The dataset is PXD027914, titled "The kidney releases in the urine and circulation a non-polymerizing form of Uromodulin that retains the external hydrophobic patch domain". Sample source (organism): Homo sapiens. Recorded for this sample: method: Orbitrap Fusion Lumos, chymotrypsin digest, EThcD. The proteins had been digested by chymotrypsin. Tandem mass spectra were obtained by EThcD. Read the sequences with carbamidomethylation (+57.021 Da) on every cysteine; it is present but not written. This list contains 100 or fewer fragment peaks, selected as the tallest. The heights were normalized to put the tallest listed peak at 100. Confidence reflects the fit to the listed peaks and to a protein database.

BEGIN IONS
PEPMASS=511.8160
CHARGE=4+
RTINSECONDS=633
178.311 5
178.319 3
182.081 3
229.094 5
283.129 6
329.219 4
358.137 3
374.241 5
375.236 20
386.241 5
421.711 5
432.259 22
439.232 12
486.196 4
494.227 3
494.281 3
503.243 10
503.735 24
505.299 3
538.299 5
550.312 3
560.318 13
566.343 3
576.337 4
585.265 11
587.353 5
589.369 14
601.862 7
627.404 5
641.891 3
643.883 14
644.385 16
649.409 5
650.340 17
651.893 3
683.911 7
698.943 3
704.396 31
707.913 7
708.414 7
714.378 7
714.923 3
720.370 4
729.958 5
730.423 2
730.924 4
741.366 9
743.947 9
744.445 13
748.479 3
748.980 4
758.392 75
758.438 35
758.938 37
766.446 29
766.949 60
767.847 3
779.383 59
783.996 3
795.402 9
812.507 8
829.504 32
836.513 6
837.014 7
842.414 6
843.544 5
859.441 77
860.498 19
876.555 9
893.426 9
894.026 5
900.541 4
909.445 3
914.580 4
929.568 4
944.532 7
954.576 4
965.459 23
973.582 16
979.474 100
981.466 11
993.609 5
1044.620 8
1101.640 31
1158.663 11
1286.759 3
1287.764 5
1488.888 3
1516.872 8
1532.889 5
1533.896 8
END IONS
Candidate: KIDNVKKARVQVVAGKKY
Estimated probability: 0.90
PTMs: none; Theoretical neutral mass: 2043.2317 Da; Share of listed intensity explained: 9%; Bond coverage: 12 of 17; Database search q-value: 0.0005
Ions assigned: 182.081 = y1; 329.219 = a3; 374.241 = c3; 550.312 = z5; 566.343 = z10^2+; 587.353 = c5; 601.862 = z11^2+; 627.404 = c17^3+; 649.409 = c11^2+; 698.943 = c12^2+; 729.958 = z13^2+; 748.479 = c13^2+; 748.980 = c13^2+ 13C; 783.996 = c14^2+; 812.507 = c15^2+; 836.513 = z15^2+; 837.014 = z15^2+ 13C; 843.544 = c7; 876.555 = c16^2+; 894.026 = z16^2+; 914.580 = c8